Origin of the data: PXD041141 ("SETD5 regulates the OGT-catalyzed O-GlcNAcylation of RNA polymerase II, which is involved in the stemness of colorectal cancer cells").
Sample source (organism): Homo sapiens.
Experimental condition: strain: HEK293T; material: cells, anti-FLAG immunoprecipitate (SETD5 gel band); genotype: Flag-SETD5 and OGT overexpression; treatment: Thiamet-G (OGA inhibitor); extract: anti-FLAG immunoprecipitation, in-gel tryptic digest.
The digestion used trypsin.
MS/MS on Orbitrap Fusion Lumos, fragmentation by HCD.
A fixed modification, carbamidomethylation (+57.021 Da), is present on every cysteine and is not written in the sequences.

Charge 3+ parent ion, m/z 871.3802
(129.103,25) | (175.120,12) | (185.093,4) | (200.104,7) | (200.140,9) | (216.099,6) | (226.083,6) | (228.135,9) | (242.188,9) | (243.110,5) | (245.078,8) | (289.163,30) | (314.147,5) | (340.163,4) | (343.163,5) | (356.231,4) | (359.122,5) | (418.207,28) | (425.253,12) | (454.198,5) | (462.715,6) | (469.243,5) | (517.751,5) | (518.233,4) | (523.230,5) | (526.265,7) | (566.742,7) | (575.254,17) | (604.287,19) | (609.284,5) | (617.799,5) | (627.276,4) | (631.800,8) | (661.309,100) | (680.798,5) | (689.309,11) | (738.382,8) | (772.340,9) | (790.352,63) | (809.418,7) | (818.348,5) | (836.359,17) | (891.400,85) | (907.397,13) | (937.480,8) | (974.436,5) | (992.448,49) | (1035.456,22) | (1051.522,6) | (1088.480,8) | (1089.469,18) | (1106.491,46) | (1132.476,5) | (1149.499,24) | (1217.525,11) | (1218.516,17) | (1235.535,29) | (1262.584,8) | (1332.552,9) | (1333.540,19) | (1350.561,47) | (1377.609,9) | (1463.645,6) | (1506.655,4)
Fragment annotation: 175.12: y1 | 289.16: y2 | 418.21: y3 | 604.29: y4 | 661.31: y5 | 790.35: y6 | 891.40: y7 | 992.45: y8 | 1106.49: y9 | 1235.54: y10 | 1350.56: y11 | 1463.65: y12 | 242.19: b2 | 356.23: b3 | 523.23: b4 | 836.36: b7 | 907.40: b8 | 454.20: b8++ | 1035.46: b9 | 518.23: b9++ | 1149.50: b10 | 575.25: b10++ | 1262.58: b11 | 631.80: b11++ | 1377.61: b12 | 689.31: b12++ | 1506.66: b13 | 772.34: y6-H2O | 974.44: y8-H2O | 1088.48: y9-H2O | 1089.47: y9-NH3 | 1217.53: y10-H2O | 1218.52: y10-NH3 | 1332.55: y11-H2O | 1333.54: y11-NH3 | 425.25: b4-H3PO4 | 738.38: b7-H3PO4 | 818.35: b7-H2O | 809.42: b8-H3PO4 | 937.48: b9-H3PO4 | 469.24: b9-H3PO4++ | 1051.52: b10-H3PO4 | 1132.48: b10-NH3 | 526.27: b10-H3PO4++ | 566.74: b10-NH3++ | 680.80: b12-NH3++ | 185.09: PS internal | 200.10: AQ internal | 200.14: NL-CO internal | 216.10: NT internal | 228.14: NL internal | 243.11: QN internal | 245.08: DE internal | 314.15: AQN internal | 343.16: NLD internal | 359.12: DEN internal | 627.28: PSEAQN internal
ID: IKNS[+79.9663]PSEAQNLDENTTEGWENR (very high, 98%)
Molecular formula: C104H163N32O45P; Intensity explained: 94%; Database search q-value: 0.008; Protein: Histone-lysine N-methyltransferase SETD5 (SETD5, Q9C0A6); Location: 188-209; Species: Homo sapiens; Precursor neutral mass: 2611.119 Da